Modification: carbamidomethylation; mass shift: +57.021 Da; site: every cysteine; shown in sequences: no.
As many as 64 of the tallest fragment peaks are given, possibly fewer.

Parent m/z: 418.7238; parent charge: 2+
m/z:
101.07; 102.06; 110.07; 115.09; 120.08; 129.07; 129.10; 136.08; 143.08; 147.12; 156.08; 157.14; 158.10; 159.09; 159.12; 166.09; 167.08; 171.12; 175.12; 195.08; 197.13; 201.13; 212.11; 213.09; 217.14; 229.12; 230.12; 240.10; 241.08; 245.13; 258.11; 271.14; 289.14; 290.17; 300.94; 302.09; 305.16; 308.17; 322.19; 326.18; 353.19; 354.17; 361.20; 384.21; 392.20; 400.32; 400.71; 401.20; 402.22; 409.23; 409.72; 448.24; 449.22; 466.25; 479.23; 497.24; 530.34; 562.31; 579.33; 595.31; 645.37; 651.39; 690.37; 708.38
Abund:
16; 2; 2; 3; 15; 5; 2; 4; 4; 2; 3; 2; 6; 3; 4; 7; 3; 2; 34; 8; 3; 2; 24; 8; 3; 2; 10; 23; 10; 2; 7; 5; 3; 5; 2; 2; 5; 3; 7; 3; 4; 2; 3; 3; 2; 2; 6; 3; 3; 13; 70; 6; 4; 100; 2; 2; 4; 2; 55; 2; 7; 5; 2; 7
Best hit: QEIGSFR
ID confidence: 99%
Also possible: none found
PTMs: none | Mass error: +17.0 ppm | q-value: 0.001 | Measured neutral mass: 835.433 Da | Cleavage: one end was not made by the enzyme
Explained peaks:
466.25,y(4)
409.72,precursor-18^2
579.33,y(5)
175.12,y(1)
240.10,b(2)-18
101.07,a(1)
120.08,Imm-F
409.23,y(3)
241.08,b(2)-17
230.12,a(2)
322.19,y(2)
708.38,y(6)
258.11,b(2)
448.24,y(4)-18
158.10,y(1)-17
305.16,y(2)-17
290.17,y(5)^2
449.22,y(4)-17
353.19,b(3)-18
102.06,Imm-E
354.17,b(3)-17
562.31,y(5)-17
171.12,IG internal
690.37,y(6)-18
392.20,y(3)-17
497.24,b(5)-18

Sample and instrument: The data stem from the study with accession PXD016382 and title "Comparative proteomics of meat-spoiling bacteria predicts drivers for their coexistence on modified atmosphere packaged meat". Recorded for this sample: material: bacterial cells; medium: meat simulation medium; time: exponential growth phase. The proteins had been digested by trypsin. Note that the data were acquired on Q Exactive HF-X with HCD fragmentation.